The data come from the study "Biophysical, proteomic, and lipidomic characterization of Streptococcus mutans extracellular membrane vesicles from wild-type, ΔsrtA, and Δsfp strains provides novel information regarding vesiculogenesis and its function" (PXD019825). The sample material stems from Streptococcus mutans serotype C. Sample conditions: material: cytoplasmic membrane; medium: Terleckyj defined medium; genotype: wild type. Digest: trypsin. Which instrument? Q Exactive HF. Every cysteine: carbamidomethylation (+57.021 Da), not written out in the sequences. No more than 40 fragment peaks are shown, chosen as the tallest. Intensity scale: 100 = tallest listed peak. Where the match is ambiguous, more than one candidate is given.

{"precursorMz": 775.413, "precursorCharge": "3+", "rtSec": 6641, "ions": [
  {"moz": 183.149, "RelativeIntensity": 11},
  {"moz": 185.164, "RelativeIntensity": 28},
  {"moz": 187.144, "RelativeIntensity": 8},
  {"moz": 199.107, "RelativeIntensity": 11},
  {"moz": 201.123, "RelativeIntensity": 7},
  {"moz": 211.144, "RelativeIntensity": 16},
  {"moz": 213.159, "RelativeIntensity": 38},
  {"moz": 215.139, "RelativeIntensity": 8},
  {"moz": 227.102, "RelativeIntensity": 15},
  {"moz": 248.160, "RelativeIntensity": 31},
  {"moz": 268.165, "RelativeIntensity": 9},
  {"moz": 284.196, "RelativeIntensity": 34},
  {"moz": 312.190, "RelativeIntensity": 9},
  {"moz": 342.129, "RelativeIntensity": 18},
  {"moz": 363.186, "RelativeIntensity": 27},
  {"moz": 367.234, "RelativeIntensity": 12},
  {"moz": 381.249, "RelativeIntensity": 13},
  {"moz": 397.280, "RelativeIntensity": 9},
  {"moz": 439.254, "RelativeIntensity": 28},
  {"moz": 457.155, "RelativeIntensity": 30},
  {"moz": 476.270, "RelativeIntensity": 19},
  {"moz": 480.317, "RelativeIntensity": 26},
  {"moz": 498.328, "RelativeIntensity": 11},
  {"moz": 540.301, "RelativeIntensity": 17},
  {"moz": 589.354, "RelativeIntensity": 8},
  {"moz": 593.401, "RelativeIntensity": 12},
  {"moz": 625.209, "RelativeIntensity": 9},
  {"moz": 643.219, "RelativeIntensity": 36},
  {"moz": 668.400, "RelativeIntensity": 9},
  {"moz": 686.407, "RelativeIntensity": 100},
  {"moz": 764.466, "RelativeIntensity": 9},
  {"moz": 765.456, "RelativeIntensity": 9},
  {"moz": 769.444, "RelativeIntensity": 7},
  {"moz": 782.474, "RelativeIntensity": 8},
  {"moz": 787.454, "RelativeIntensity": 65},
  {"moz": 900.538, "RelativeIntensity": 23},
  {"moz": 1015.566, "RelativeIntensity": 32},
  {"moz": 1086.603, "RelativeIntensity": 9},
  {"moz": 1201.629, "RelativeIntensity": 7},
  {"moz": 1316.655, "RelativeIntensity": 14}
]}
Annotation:
248.160	y2
363.186	y3
476.270	y4
589.354	y5
686.407	y6
787.454	y7
900.538	y8
1015.566	y9
1086.603	y10
1201.629	y11
1316.655	y12
213.159	b2
284.196	b3
397.280	b4
498.328	b5
782.474	b8
668.400	y6-H2O
769.444	y7-H2O
480.317	b5-H2O
593.401	b6-H2O
764.466	b8-H2O
185.164	a2
183.149	internal-PL-CO
187.144	internal-LT-CO
199.107	internal-TP
211.144	internal-PL
215.139	internal-LT
227.102	internal-PE
312.190	internal-ITP
342.129	internal-PED
439.254	internal-PLID
457.155	internal-PEDD
540.301	internal-PLIDT
643.219	internal-PEDDAD
Likeliest peptide: VLALTIGNPEDDADITPLIDTK (very high)
Matched intensity: 92%; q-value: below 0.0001; Source protein: NADP-dependent glyceraldehyde-3-phosphate dehydrogenase (gapN, Q59931); Protein's organism: Streptococcus mutans